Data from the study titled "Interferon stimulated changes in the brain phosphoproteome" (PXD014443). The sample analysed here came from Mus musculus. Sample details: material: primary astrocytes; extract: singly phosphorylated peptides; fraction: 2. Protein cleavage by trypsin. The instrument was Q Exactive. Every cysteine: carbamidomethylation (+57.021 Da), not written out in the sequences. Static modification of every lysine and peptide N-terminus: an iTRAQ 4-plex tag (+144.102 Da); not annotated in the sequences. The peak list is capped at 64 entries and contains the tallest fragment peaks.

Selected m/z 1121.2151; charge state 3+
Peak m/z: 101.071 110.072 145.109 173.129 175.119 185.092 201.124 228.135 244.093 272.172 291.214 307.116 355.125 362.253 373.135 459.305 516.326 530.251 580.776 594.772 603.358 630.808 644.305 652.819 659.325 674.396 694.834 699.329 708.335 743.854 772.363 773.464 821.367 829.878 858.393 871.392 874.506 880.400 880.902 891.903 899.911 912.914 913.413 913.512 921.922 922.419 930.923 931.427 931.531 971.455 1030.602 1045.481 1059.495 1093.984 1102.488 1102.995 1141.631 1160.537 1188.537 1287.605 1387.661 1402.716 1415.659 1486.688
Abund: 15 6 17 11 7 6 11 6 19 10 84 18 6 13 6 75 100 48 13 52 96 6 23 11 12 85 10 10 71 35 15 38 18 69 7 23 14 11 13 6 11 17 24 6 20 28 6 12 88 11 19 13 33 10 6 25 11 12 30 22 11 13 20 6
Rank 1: GTGGNQREDEVQAGDTTVEDQVGTVASGPAK
Confidence in the match: 99%
Close rivals: none
PTMs: only the fixed ones
Theoretical neutral mass: 3360.6273 Da
Precursor error: -1.1 ppm
Matched intensity: 87%
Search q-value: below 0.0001
Taxon: Mus musculus
Measured neutral mass: 3360.623 Da
Stretches of unproven order: G1-Q6, R7-D9, E19-D20
What each peak is: y1 = 291.214; y2 = 362.253; y3 = 459.305; y4 = 516.326; y5 = 603.358; y6 = 674.396; y7 = 773.464; y8 = 874.506; y9 = 931.531; y10 = 1030.602; y13 = 1402.716; b6 = 659.325; b9 = 1059.495; b9++ = 530.251; b10 = 1188.537; b10++ = 594.772; b11 = 1287.605; b11++ = 644.305; b12 = 1415.659; b12++ = 708.335; b13 = 1486.688; b13++ = 743.854; b14++ = 772.363; b15++ = 829.878; b16++ = 880.400; b17++ = 930.923; b20++ = 1102.488; y11-NH3 = 1141.631; b12-H2O++ = 699.329; b15-NH3++ = 821.367; b16-H2O++ = 871.392; b17-H2O++ = 921.922; b17-NH3++ = 922.419; b18-H2O++ = 971.455; b20-NH3++ = 1093.984; a10 = 1160.537; a12 = 1387.661; TV-CO internal = 173.129; TV internal = 201.124; VQ internal = 228.135; DQ internal = 244.093; EDQ-H2O internal = 355.125; EDQ internal = 373.135; Imm-Q = 101.071; whole tag = 145.109; b16++ iso1 = 880.902; b17++ iso1 = 931.427